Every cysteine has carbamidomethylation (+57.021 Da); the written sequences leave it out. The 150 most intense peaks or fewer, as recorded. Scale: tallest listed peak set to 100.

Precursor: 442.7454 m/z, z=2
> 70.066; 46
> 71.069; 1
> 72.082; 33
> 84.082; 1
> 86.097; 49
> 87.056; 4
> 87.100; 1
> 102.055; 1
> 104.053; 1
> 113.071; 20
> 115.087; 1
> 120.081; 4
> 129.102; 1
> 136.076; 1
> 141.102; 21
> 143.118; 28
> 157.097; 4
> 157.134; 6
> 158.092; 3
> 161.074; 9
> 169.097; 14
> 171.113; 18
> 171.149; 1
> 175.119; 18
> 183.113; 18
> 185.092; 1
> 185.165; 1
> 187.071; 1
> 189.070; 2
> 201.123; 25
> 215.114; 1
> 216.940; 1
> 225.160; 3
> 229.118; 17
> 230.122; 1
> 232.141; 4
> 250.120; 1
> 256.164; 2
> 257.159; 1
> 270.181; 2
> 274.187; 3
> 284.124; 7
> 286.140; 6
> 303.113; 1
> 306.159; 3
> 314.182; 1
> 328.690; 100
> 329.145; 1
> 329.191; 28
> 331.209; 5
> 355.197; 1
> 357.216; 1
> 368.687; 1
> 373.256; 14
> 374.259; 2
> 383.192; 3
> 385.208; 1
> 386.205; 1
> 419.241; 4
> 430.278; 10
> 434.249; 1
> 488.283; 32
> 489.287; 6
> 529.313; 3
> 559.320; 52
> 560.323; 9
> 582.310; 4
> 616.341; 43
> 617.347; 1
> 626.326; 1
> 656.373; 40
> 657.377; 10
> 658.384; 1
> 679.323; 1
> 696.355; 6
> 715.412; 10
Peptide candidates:
* LDPADVVR (0.99)
Formula: C38H65N11O13
Calculated mass: 883.4763 Da
Precursor error: -0.1 ppm
Cleavages seen: 7 of 7
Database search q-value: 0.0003
Source protein: NADH dehydrogenase/NAD(P)H nitroreductase (FRAAL5471, Q0REK4)
Species: Frankia alni
Order not fixed by the main ion series: none
Marked peaks:
imm. P: 70.066
imm. P isotope: 71.069
imm. V: 72.082
imm. L/I: 86.097
imm. L/I isotope: 87.100
internal PA-CO: 141.102
y1-NH3: 158.092
internal PA: 169.097
y1: 175.119
internal AD: 187.071
a2: 201.123
b2: 229.118
b2 isotope: 230.122
y2-NH3: 257.159
y2: 274.187
internal DPA: 284.124
internal ADV: 286.140
y6++: 328.690
y6++ isotope: 329.191
y3: 373.256
y3 isotope: 374.259
internal PADV: 383.192
internal ADVV: 385.208
y7++: 386.205
y4: 488.283
y4 isotope: 489.287
y5: 559.320
y5 isotope: 560.323
y6: 656.373
y6 isotope: 657.377
y6 2nd isotope: 658.384
Probable co-eluting peptide: GLVGEVVGR (2+), giving b2 171.113, y2 232.141, b3 270.181, y3 331.209, y4 430.278, y6 616.341, y7 715.412

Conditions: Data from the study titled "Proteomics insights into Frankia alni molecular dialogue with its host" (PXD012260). The biological source of the sample is Frankia alni ACN14a. The sample: strain: ACN14a. Cleaved with trypsin. Source instrument: Q Exactive.